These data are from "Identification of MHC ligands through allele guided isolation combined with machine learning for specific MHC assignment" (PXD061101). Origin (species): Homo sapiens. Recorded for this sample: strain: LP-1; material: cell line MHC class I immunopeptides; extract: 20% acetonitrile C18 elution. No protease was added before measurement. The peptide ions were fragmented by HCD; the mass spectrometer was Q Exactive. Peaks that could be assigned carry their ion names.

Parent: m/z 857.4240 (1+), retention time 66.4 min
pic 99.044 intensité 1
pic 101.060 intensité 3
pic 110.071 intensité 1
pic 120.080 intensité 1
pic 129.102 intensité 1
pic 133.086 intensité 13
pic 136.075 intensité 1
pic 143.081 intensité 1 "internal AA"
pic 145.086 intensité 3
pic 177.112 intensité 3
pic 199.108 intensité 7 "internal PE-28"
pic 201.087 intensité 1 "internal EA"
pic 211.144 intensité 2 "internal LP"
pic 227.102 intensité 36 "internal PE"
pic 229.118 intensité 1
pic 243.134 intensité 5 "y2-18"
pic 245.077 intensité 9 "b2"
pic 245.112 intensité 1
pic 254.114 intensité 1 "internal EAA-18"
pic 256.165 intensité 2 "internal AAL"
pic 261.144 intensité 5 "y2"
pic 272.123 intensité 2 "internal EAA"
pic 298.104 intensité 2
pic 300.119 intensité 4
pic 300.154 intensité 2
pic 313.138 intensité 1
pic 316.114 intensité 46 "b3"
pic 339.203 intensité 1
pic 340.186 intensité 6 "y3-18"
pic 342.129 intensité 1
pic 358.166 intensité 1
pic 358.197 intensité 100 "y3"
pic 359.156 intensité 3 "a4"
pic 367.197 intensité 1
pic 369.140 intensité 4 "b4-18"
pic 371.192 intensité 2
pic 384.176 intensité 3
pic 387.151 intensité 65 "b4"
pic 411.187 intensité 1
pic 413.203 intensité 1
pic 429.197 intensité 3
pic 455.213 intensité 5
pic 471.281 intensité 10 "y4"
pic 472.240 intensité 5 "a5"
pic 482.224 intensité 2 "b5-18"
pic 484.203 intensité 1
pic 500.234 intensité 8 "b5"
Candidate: DEAALPEL
Certainty: 99%
Mods: none; Molecular formula: C37H60N8O15; Theoretical neutral mass: 856.4178 Da; Bonds covered: 5 of 7; Neutral mass: 856.417 Da